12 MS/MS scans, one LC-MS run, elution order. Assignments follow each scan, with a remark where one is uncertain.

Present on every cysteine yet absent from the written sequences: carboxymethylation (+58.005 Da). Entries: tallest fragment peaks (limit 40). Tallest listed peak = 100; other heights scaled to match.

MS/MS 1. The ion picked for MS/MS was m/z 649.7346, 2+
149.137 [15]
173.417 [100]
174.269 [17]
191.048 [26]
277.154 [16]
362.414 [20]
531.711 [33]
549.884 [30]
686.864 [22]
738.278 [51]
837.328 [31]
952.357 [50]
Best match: GCQDVDECASR
How sure: 0.90
PTMs: only the fixed ones
Assigned peaks:
738.278  y6
837.328  y7
952.357  y8
531.711  y9-18^2
191.048  a2

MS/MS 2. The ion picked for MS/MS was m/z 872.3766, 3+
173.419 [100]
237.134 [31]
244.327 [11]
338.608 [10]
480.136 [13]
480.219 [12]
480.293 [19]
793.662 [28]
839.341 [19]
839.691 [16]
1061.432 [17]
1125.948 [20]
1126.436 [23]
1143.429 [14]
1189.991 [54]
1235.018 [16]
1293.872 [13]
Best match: VHKECCHGDLLECADDRADLAK
How sure: 0.60
Assigned peaks:
1061.432  y18^2
1125.948  y19^2
1189.991  y20^2
793.662  y20^3
237.134  b2
1235.018  b21^2

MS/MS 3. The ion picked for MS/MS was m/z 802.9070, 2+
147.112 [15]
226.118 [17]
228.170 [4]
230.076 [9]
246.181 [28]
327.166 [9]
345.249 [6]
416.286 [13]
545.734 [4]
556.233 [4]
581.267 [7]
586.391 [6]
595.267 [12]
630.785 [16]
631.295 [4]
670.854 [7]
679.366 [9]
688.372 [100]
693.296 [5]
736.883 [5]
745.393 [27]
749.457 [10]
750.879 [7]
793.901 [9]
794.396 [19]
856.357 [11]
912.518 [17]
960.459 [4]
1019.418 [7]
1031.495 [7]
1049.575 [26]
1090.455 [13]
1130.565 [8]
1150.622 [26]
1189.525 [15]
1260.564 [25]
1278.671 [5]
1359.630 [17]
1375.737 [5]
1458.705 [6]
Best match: DNPQTHYYAVAVVK
How sure: 0.99
PTMs: none
Assigned peaks:
147.112  y1
246.181  y2
345.249  y3
416.286  y4
586.391  y6
749.457  y7
912.518  y8
1049.575  y9
1150.622  y10
1278.671  y11
1375.737  y12
688.372  y12^2
745.393  y13^2
230.076  b2
556.233  b5
693.296  b6
856.357  b7
1019.418  b8
1090.455  b9
545.734  b9^2
1189.525  b10
595.267  b10^2
1260.564  b11
630.785  b11^2
1359.630  b12
1458.705  b13
228.170  y2-18
679.366  y12-18^2
736.883  y13-17^2
793.901  prec-18^2
794.396  prec-17^2
226.118  int PQ
327.166  int PQT

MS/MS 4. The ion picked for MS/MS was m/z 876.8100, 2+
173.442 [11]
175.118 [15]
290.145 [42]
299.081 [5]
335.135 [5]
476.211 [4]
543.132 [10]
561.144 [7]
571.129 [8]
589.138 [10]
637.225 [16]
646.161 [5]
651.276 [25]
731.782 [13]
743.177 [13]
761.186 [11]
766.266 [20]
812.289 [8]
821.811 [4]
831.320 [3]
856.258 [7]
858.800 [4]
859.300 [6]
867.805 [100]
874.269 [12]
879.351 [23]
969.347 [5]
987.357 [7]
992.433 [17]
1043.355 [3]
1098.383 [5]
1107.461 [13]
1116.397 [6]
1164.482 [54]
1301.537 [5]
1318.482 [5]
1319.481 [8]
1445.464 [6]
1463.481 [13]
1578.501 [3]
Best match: ECCHGDLLECADDR
How sure: 0.99
PTMs: only the fixed ones
Assigned peaks:
175.118  y1
290.145  y2
476.211  y4
637.225  y5
766.266  y6
879.351  y7
992.433  y8
1107.461  y9
1164.482  y10
1301.537  y11
651.276  y11^2
731.782  y12^2
812.289  y13^2
589.138  b4
646.161  b5
761.186  b6
874.269  b7
987.357  b8
1116.397  b9
1463.481  b12
1578.501  b13
571.129  b4-18
743.177  b6-18
856.258  b7-18
969.347  b8-18
1098.383  b9-18
1445.464  b12-18
561.144  a4
867.805  prec-18^2
299.081  int CH

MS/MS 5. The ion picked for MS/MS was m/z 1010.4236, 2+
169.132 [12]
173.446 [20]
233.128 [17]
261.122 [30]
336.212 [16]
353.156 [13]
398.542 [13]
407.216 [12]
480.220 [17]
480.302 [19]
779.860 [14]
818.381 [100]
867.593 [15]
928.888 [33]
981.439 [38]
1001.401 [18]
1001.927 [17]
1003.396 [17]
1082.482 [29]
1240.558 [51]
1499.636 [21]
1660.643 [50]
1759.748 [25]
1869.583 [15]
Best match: YPVCGSDGTTYPSGCQLR
How sure: 0.90
PTMs: only the fixed ones
Assigned peaks:
818.381  y7
981.439  y8
1082.482  y9
1240.558  y11
1499.636  y14
1660.643  y15
928.888  y17^2
261.122  b2
233.128  a2
1001.401  prec-18^2

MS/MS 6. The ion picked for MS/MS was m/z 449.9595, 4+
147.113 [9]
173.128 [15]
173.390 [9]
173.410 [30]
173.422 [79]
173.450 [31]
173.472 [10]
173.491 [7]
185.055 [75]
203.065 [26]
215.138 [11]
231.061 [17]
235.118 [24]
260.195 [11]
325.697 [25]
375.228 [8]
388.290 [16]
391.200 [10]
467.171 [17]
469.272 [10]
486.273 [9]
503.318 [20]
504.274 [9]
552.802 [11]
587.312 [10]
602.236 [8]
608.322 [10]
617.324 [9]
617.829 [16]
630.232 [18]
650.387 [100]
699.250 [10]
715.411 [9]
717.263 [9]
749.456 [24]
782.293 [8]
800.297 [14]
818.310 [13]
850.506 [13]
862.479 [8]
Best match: DDPHACYSTVFDKLK
How sure: 0.99
PTMs: only the fixed ones
Assigned peaks:
147.113  y1
260.195  y2
388.290  y3
503.318  y4
650.387  y5
325.697  y5^2
749.456  y6
375.228  y6^2
850.506  y7
469.272  y8^2
231.061  b2
203.065  a2
391.200  int FDK
467.171  int PHAC
630.232  int PHACY
717.263  int PHACYS

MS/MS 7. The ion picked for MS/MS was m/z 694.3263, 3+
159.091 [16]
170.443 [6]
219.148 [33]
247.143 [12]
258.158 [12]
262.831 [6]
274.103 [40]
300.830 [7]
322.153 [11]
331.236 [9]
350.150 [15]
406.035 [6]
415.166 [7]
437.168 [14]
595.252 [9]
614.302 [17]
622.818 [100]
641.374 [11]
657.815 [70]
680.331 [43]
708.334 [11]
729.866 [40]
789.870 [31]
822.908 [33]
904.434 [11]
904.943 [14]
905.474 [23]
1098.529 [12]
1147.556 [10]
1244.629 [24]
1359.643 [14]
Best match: SGEYWVDPNQGCKLDAIK
How sure: 0.90
PTMs: only the fixed ones
Assigned peaks:
331.236  y3
905.474  y8
1244.629  y11
622.818  y11^2
1359.643  y12
680.331  y12^2
729.866  y13^2
822.908  y14^2
904.434  y15^2
274.103  b3
437.168  b4
614.302  y11-17^2
322.153  int YW-28
350.150  int YW
159.091  imm. W
904.943  y15^2 13C

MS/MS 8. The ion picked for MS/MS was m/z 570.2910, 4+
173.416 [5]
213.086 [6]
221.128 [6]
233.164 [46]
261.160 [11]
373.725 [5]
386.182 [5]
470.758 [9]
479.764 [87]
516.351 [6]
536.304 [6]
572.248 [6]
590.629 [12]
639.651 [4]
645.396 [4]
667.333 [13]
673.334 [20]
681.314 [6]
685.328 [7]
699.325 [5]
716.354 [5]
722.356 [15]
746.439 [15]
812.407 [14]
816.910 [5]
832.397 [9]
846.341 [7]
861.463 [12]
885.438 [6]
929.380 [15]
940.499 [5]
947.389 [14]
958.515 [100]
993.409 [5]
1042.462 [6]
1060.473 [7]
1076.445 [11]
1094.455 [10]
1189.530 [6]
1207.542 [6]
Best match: LFTFHADICTLPDTEKQIK
How sure: 0.99
PTMs: only the fixed ones
Assigned peaks:
516.351  y4
645.396  y5
746.439  y6
373.725  y6^2
861.463  y7
958.515  y8
479.764  y8^2
536.304  y9^2
667.333  y11^2
816.910  y14^2
885.438  y15^2
590.629  y15^3
639.651  y16^3
673.334  y17^3
722.356  y18^3
261.160  b2
832.397  b7
1207.542  b10
470.758  y8-18^2
1189.530  b10-18
233.164  a2
213.086  int PD
386.182  int TFH
699.325  int PDTEKQ

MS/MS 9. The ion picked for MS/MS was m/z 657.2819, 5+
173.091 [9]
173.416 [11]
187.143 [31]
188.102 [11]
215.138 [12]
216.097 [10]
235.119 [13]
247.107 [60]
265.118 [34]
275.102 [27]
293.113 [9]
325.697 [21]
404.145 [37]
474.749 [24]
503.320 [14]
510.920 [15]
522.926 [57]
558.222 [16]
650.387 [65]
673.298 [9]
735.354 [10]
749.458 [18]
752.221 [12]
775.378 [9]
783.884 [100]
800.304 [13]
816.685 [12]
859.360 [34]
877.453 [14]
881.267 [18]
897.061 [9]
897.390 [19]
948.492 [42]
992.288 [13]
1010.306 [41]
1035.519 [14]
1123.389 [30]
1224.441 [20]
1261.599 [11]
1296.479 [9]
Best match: EYEATLEECCAKDDPHACYSTVFDKLK
How sure: 0.90
PTMs: only the fixed ones
Assigned peaks:
503.320  y4
650.387  y5
325.697  y5^2
749.458  y6
1261.599  y10
735.354  y12^2
783.884  y13^2
522.926  y13^3
859.360  y21^3
897.061  y22^3
293.113  b2
775.378  y13-17^2
275.102  b2-18
404.145  b3-18
265.118  a2
173.091  int AT
187.143  int TL-28
215.138  int TL
235.119  int PH
897.390  y22^3 13C

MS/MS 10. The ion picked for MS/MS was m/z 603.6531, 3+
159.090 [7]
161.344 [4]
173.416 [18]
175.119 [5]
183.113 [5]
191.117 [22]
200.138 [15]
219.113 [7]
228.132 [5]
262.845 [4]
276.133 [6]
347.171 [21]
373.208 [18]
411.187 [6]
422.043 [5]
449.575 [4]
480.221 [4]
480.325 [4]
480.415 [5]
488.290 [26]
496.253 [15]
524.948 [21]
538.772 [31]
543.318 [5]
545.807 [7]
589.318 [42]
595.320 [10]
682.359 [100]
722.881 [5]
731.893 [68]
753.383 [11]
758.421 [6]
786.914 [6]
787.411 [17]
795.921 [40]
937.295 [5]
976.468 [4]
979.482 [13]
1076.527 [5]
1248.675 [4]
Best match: AFQVWSDVTPLRFSR
How sure: 0.99
PTMs: none
Assigned peaks:
175.119  y1
488.290  y8^2
545.807  y9^2
589.318  y10^2
682.359  y11^2
731.893  y12^2
795.921  y13^2
219.113  b2
347.171  b3
722.881  y12-18^2
786.914  y13-18^2
787.411  y13-17^2
191.117  a2
200.138  int QV-28
228.132  int QV
276.133  int FQ
159.090  imm. W

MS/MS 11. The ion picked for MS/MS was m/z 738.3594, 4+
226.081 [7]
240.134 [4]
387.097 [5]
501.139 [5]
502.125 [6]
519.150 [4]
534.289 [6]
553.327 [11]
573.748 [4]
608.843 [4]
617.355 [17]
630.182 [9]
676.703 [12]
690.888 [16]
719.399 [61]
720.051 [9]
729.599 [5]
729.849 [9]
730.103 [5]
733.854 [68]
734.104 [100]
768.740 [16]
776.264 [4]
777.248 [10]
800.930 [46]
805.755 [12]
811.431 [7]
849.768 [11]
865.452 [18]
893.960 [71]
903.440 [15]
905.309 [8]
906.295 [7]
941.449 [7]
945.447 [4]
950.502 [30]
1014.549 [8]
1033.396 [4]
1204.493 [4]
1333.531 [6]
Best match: QNCDQFEKLGEYGFQNALIVRYTR
How sure: 0.99
PTMs: only the fixed ones
Assigned peaks:
553.327  y9^2
617.355  y10^2
690.888  y11^2
719.399  y12^2
800.930  y13^2
534.289  y13^3
865.452  y14^2
893.960  y15^2
950.502  y16^2
1014.549  y17^2
676.703  y17^3
768.740  y19^3
811.431  y20^3
849.768  y21^3
903.440  y22^3
941.449  y23^3
519.150  b4
608.843  y10-17^2
226.081  b2-17
387.097  b3-17
501.139  b4-18
502.125  b4-17
630.182  b5-17
776.264  b6-18
777.248  b6-17
905.309  b7-18
906.295  b7-17
1033.396  b8-18
573.748  b9-18^2
1204.493  b10-17
1333.531  b11-17
733.854  prec-18^4
734.104  prec-17^4

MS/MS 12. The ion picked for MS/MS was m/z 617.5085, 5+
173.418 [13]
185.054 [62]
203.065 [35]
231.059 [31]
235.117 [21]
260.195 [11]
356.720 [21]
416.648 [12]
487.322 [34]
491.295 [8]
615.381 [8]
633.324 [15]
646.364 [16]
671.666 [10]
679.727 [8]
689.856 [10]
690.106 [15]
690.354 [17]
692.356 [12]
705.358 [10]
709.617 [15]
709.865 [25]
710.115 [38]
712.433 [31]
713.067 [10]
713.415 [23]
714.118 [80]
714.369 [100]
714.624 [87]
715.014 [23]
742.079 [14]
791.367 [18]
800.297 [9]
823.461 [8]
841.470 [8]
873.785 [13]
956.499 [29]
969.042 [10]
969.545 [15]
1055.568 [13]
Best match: DDPHACYSTVFDKLKHLVDEPQNLIK
How sure: 0.90
PTMs: only the fixed ones
Assigned peaks:
260.195  y2
487.322  y4
615.381  y5
712.433  y6
356.720  y6^2
841.470  y7
956.499  y8
1055.568  y9
969.042  y16^2
646.364  y16^3
713.067  y18^3
742.079  y19^3
873.785  y22^3
231.059  b2
791.367  b20^3
823.461  y7-18
203.065  a2
969.545  y16^2 13C

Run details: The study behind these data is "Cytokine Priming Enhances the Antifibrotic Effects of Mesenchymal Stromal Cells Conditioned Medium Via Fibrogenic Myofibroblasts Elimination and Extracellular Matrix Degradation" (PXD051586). Sample organism: Homo sapiens. The sample: strain: adipose-derived mesenchymal stromal cells; material: conditioned medium; treatment: none (resting); extract: proteins retained on 3 kDa filter. Enzyme: trypsin. Tandem mass spectra were obtained on Orbitrap Fusion.